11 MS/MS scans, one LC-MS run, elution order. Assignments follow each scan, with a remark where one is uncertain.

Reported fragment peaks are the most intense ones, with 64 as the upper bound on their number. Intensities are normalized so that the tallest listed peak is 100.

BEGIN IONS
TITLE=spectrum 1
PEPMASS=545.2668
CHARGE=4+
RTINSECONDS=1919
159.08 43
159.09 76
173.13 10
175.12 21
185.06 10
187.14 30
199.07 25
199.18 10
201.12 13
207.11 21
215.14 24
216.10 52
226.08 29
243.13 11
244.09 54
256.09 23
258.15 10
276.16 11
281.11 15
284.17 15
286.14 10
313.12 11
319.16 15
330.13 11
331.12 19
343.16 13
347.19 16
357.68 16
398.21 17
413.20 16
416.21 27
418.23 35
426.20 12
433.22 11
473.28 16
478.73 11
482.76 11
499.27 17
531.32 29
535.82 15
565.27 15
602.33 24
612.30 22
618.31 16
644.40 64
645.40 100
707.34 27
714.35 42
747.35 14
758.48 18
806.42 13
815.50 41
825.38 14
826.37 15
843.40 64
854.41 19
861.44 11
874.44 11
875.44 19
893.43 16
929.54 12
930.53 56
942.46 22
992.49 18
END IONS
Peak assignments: 159.09 (immonium W); 216.10 (a2); 226.08 (b2-H2O); 244.09 (b2); 284.17 (y2); 343.16 (b3); 357.68 (y6^2); 413.20 (y7-H2O^2); 499.27 (y4); 612.30 (y16^3); 714.35 (y6); 806.42 (b8); 825.38 (y7-H2O); 826.37 (y7-NH3); 843.40 (y7); 942.46 (y8)
Best candidate: NEVAAAHINEWVESQTNHK at M+1 [high]

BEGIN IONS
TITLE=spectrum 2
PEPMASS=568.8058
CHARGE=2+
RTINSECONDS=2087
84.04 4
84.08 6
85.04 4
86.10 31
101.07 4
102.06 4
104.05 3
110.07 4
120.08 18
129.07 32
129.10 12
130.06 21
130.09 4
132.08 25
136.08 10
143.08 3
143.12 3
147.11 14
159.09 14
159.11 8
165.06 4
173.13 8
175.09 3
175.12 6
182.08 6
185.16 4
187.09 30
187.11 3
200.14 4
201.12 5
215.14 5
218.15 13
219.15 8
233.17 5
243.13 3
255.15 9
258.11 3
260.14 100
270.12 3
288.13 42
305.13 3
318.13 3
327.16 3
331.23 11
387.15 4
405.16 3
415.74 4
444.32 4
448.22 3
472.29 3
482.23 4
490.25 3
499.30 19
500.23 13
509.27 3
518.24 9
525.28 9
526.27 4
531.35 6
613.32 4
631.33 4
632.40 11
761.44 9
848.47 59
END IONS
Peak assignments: 84.04 (immonium E-H2O); 84.08 (immonium K-NH3); 86.10 (immonium L/I); 102.06 (immonium E); 129.10 (y1-H2O); 130.09 (y1-NH3); 147.11 (y1); 159.09 (immonium W); 200.14 (y2-H2O); 201.12 (y2-NH3); 218.15 (y2); 260.14 (a2); 270.12 (b2-H2O); 288.13 (b2); 318.13 (SET internal); 331.23 (y3); 405.16 (SETS internal); 415.74 (y8-H2O^2); 444.32 (y4); 509.27 (y9-NH3^2); 531.35 (y5); 632.40 (y6); 761.44 (y7); 848.47 (y8)
Best candidate: TWSETSLIAK at M+1 [high]

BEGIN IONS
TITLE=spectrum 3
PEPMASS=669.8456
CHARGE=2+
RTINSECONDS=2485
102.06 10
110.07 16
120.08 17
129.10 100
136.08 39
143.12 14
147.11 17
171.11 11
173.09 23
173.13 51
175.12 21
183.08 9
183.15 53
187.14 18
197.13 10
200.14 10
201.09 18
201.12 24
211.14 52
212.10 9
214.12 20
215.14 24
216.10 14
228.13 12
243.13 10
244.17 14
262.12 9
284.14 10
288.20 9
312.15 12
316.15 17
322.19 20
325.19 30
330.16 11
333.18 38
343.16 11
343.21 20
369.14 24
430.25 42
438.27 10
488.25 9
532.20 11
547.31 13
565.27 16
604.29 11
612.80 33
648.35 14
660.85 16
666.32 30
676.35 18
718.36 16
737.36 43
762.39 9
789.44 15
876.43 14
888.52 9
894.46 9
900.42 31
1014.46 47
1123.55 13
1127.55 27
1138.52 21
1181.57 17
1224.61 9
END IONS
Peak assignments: 102.06 (immonium E); 120.08 (immonium F); 136.08 (immonium Y); 175.12 (y1); 183.15 (a2); 211.14 (b2); 216.10 (TGG internal); 322.19 (y2); 325.19 (PLN internal); 438.27 (b4); 488.25 (PLNY internal); 565.27 (y5); 604.29 (y11-NH3^2); 612.80 (y11^2); 666.32 (y6); 737.36 (y7); 900.42 (y8); 1014.46 (y9); 1127.55 (y10); 1224.61 (y11)
Best candidate: LPLNYATGGEFR at M+1 [high]

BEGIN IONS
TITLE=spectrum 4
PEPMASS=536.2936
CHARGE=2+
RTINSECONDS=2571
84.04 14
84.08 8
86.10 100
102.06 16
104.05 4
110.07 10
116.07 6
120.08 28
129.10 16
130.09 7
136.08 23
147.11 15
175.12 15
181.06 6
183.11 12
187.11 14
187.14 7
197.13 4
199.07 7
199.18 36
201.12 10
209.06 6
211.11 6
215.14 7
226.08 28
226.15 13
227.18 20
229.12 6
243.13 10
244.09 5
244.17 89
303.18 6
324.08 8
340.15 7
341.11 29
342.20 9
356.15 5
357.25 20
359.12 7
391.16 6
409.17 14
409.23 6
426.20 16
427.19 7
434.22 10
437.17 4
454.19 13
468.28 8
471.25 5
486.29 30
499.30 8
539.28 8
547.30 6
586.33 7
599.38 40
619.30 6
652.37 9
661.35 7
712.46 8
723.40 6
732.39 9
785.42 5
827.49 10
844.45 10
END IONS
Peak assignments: 84.04 (immonium E-H2O); 84.08 (immonium K-NH3); 86.10 (immonium L/I); 102.06 (a1); 129.10 (y1-H2O); 130.09 (y1-NH3); 147.11 (y1); 199.18 (LI-CO internal); 201.12 (DL-CO internal); 215.14 (IE-CO internal); 226.08 (b2-H2O); 226.15 (y2-H2O); 227.18 (LI internal); 229.12 (DL internal); 243.13 (IE internal); 244.09 (b2); 244.17 (y2); 341.11 (b3-H2O); 342.20 (DLI internal); 357.25 (y3); 359.12 (b3); 454.19 (b4-H2O); 468.28 (y4-H2O); 471.25 (DLIE internal); 486.29 (y4); 599.38 (y5); 712.46 (y6); 827.49 (y7)
Best candidate: ENDLIELPK at M+1 [high]

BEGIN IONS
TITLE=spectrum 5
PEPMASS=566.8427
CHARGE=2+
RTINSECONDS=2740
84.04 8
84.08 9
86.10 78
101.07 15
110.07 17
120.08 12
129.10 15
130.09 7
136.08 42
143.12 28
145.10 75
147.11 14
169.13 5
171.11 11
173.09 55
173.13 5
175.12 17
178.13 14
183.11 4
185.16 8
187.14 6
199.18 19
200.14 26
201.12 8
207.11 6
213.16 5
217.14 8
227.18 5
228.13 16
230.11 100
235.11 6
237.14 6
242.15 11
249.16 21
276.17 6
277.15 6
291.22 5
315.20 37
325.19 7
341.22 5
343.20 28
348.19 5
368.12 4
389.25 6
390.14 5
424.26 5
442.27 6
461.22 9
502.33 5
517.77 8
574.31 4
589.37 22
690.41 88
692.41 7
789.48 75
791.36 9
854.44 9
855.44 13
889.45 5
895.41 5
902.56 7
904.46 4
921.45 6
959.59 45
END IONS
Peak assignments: 86.10 (immonium L/I); 143.12 (GL-CO internal); 145.10 (a2); 171.11 (GL internal); 173.09 (b2); 173.13 (VT-CO internal); 175.12 (y1); 183.11 (VT-H2O internal); 185.16 (LV-CO internal); 199.18 (LI-CO internal); 201.12 (VT internal); 213.16 (LV internal); 227.18 (LI internal); 230.11 (b3); 242.15 (AGL internal); 276.17 (y2); 315.20 (a4); 325.19 (b4-H2O); 341.22 (AGLV internal); 343.20 (b4); 389.25 (y3); 424.26 (b5-H2O); 442.27 (b5); 502.33 (y4); 589.37 (y5); 690.41 (y6); 789.48 (y7); 902.56 (y8); 959.59 (y9)
Best candidate: TAGLVTSLITR at M+1 [high]

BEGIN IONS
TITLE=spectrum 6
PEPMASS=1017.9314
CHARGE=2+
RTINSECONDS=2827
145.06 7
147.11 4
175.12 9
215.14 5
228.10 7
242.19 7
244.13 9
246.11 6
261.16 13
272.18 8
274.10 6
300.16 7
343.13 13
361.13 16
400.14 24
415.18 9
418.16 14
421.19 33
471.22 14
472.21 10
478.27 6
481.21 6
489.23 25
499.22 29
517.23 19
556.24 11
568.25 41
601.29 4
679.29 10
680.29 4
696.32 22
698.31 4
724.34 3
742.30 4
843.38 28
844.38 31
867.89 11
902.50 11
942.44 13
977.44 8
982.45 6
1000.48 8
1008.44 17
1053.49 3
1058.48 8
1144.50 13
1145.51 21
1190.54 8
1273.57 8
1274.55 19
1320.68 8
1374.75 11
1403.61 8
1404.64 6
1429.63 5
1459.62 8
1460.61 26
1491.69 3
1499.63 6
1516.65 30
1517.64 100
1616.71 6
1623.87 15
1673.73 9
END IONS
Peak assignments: 145.06 (b2); 147.11 (y1); 228.10 (b3-H2O); 244.13 (y2-NH3); 246.11 (b3); 261.16 (y2); 274.10 (GTD internal); 343.13 (b4-H2O); 361.13 (b4); 400.14 (b5-H2O); 418.16 (b5); 421.19 (y3); 489.23 (a6); 499.22 (b6-H2O); 517.23 (b6); 556.24 (b7-H2O); 568.25 (y4); 679.29 (y5-NH3); 696.32 (y5); 742.30 (b9-H2O); 843.38 (y6); 844.38 (y6 M+1); 942.44 (y7); 1144.50 (y9); 1145.51 (y9 M+1); 1273.57 (y10); 1459.62 (y12); 1460.61 (y12 M+1); 1499.63 (y13-NH3); 1516.65 (y13); 1517.64 (y13 M+1)
Best candidate: SGTDGVGGEESDVFQFC(+57.02)NK at M+2 [high]

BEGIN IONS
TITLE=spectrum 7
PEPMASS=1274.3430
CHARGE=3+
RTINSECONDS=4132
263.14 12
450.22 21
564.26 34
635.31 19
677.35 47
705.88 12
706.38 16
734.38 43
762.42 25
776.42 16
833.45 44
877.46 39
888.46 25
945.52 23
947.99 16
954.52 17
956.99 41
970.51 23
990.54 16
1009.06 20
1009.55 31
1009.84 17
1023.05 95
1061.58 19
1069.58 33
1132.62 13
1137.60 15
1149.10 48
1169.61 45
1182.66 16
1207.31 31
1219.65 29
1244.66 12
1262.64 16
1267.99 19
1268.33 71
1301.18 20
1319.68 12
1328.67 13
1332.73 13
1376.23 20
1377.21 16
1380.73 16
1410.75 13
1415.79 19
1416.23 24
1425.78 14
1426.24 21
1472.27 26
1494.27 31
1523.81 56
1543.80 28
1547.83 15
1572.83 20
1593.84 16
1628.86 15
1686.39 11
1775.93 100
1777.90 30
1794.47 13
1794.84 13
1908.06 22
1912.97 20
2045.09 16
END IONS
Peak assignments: 450.22 (y4); 564.26 (y5); 635.31 (b6); 677.35 (y6); 705.88 (b13^2); 706.38 (a7); 734.38 (b7); 762.42 (b14^2); 776.42 (y7); 833.45 (b8); 877.46 (y8); 888.46 (y17^2); 945.52 (b18-H2O^2); 947.99 (y18-H2O^2); 954.52 (b18^2); 956.99 (y18^2); 970.51 (b9); 990.54 (y9); 1023.05 (b19^2); 1061.58 (y10); 1069.58 (b10); 1132.62 (y11); 1149.10 (y22^2); 1169.61 (y33^3); 1182.66 (b11); 1207.31 (y34^3); 1219.65 (y12); 1244.66 (b23^2); 1262.64 (y24^2); 1267.99 (precursor-H2O^3); 1268.33 (precursor-NH3^3); 1301.18 (b24^2); 1319.68 (y25^2); 1332.73 (y13); 1376.23 (y26^2); 1410.75 (b13); 1472.27 (b28^2); 1494.27 (y28^2); 1523.81 (b14); 1543.80 (y29^2); 1547.83 (y15); 1628.86 (b31^2); 1775.93 (y17); 1908.06 (b18); 1912.97 (y18); 2045.09 (b19)
Best candidate: AELPSHVVHVLNNLPTSVHPMSQLSAAITVLNSESK at M+1 [high]

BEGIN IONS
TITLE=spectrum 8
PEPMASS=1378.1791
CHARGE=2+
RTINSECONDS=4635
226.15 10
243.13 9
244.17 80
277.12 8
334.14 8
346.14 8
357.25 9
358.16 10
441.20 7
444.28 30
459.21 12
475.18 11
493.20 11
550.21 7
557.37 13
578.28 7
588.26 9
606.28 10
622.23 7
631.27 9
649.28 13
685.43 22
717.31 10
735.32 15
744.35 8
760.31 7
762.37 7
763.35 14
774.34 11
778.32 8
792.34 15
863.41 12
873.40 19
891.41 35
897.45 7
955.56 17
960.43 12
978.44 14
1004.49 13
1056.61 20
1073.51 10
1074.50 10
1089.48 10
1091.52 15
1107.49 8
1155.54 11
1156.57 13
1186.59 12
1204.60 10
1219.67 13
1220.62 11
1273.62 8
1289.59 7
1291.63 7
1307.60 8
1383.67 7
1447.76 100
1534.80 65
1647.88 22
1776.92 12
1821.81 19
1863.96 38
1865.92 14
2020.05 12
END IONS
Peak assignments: 226.15 (y2-H2O); 243.13 (b2); 244.17 (y2); 277.12 (FE internal); 334.14 (FEG internal); 357.25 (y3); 358.16 (b3); 441.20 (b4-H2O); 444.28 (y4); 459.21 (b4); 493.20 (EDTF internal); 557.37 (y5); 578.28 (a5); 588.26 (b5-H2O); 606.28 (b5); 685.43 (y6); 717.31 (b6-H2O); 735.32 (b6); 774.34 (b7-H2O); 792.34 (b7); 863.41 (a8); 873.40 (b8-H2O); 891.41 (b8); 955.56 (y9); 960.43 (b9-H2O); 978.44 (b9); 1056.61 (y10); 1089.48 (b10-H2O); 1107.49 (b10); 1219.67 (y11); 1289.59 (b12-H2O); 1307.60 (b12); 1447.76 (y13); 1534.80 (y14); 1647.88 (y15); 1776.92 (y16); 1863.96 (y17); 2020.05 (y19)
Best candidate: LEDTFEGVSELSPMYTGNVQISIPK at M+1 [high]

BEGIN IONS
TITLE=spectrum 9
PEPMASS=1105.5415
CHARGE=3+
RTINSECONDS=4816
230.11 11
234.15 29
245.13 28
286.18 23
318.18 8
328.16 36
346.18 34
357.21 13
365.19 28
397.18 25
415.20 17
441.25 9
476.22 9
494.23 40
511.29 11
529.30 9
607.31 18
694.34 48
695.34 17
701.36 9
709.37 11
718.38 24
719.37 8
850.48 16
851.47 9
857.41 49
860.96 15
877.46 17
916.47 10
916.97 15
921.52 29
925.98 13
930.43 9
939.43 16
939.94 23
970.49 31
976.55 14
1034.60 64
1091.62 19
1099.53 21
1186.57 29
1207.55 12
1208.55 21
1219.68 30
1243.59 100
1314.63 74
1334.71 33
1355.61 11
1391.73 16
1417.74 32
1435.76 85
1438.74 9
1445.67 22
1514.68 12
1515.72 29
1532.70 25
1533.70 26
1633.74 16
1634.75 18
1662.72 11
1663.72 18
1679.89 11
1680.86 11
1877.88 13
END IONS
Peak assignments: 234.15 (y2); 245.13 (PF internal); 286.18 (b3); 328.16 (TPF-H2O internal); 346.18 (TPF internal); 357.21 (b4); 365.19 (y3); 476.22 (y4-H2O); 494.23 (y4); 511.29 (b6-H2O); 529.30 (b6); 607.31 (y5); 694.34 (y6); 709.37 (b15-H2O^2); 718.38 (b15^2); 850.48 (b9); 857.41 (y7); 921.52 (b10); 925.98 (b19-NH3^2); 930.43 (y17-H2O^2); 939.43 (y17^2); 939.94 (y17^2 M+1); 970.49 (y8); 1034.60 (b11); 1091.62 (b12); 1099.53 (y9); 1186.57 (y10); 1219.68 (b13); 1243.59 (y11); 1314.63 (y12); 1334.71 (b14); 1417.74 (b15-H2O); 1435.76 (b15); 1445.67 (y13); 1514.68 (y14-H2O); 1532.70 (y14); 1533.70 (y14 M+1); 1633.74 (y15); 1634.75 (y15 M+1); 1679.89 (b17); 1877.88 (y17)
Best candidate: TAIATALAHALGQDTPFTSMAGSEIYSLEMSK at M+2 [high]

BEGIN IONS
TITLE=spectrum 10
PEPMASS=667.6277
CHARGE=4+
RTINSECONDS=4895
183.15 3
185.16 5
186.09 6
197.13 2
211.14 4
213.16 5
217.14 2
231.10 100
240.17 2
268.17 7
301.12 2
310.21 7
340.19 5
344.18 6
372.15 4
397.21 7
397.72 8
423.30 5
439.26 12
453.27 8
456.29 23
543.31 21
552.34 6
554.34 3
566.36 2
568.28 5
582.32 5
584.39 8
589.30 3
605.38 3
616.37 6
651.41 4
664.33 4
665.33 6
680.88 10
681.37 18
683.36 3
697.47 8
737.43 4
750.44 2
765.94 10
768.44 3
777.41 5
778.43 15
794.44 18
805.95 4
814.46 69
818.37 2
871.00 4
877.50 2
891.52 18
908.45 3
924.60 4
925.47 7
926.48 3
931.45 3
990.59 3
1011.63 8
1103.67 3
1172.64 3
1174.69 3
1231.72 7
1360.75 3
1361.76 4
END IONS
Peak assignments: 183.15 (IP-CO internal); 185.16 (VI-CO internal); 186.09 (b2); 197.13 (PV internal); 211.14 (IP internal); 213.16 (VI internal); 268.17 (APV internal); 301.12 (b3); 310.21 (PVI internal); 372.15 (b4); 397.21 (PGIE internal); 423.30 (PVIL internal); 456.29 (y4); 543.31 (y15^3); 554.34 (PVILM internal); 568.28 (b6); 584.39 (y5); 616.37 (y11^2); 664.33 (b7-NH3); 665.33 (b7-NH3 M+1); 680.88 (y12^2); 681.37 (b7); 697.47 (y6); 737.43 (y13^2); 765.94 (y14^2); 777.41 (b8-NH3); 794.44 (b8); 805.95 (y15-NH3^2); 814.46 (y15^2); 871.00 (y16^2); 908.45 (b9-NH3); 924.60 (y8); 1011.63 (y9); 1174.69 (y10); 1231.72 (y11); 1360.75 (y12); 1361.76 (y12 M+1)
Best candidate: NADAPVILMIPGIEGYSNILKPLAR at M+2 [high]

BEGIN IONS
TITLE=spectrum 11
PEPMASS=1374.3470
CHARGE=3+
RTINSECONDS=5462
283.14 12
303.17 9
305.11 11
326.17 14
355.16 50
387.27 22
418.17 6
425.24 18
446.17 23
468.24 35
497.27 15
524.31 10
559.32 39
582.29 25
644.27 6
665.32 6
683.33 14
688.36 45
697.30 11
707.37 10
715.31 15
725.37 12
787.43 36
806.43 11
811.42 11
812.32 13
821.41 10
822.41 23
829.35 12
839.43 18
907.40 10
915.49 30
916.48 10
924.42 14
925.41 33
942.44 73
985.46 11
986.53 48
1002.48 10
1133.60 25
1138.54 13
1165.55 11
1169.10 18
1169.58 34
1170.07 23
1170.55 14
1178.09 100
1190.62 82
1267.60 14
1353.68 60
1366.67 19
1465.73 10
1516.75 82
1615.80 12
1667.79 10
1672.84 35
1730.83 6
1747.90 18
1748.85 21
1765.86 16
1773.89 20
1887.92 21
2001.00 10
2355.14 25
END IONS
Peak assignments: 326.17 (PVE internal); 355.16 (PQE internal); 387.27 (y3); 418.17 (a4); 425.24 (PVEV internal); 446.17 (b4); 468.24 (PQEL internal); 497.27 (PTANL internal); 524.31 (PVEVV internal); 559.32 (y5); 582.29 (PQELN internal); 644.27 (b6); 688.36 (y6); 697.30 (b7-H2O); 715.31 (b7); 787.43 (y7); 812.32 (b8-NH3); 829.35 (b8); 915.49 (y8); 924.42 (b9-H2O); 925.41 (b9-NH3); 942.44 (b9); 986.53 (y9); 1133.60 (y10); 1138.54 (b11); 1169.58 (y21-NH3^2); 1178.09 (y21^2); 1190.62 (y11); 1267.60 (b12); 1353.68 (y12); 1366.67 (b13); 1465.73 (b14); 1516.75 (y13); 1615.80 (y14); 1667.79 (b16); 1672.84 (y15); 1748.85 (b17-H2O); 1773.89 (y16); 1887.92 (y17); 2001.00 (y18); 2355.14 (y21)
Best candidate: DLGC(+57.02)PTANLPVEVVN(+0.98)SVPQELNTGVYYGFAQVEGDIVR [medium]; else DLGC(+57.02)PTANLPVEVVNSVPQELNTGVYYGFAQVEGDIVR at M+1 [very low]

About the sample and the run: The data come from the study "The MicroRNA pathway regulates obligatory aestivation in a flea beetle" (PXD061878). The sample was obtained from Psylliodes chrysocephalus. The sample: material: whole body, adult females (pool of 4). Proteins were subjected to digestion with trypsin. Acquisition: HCD on Q Exactive.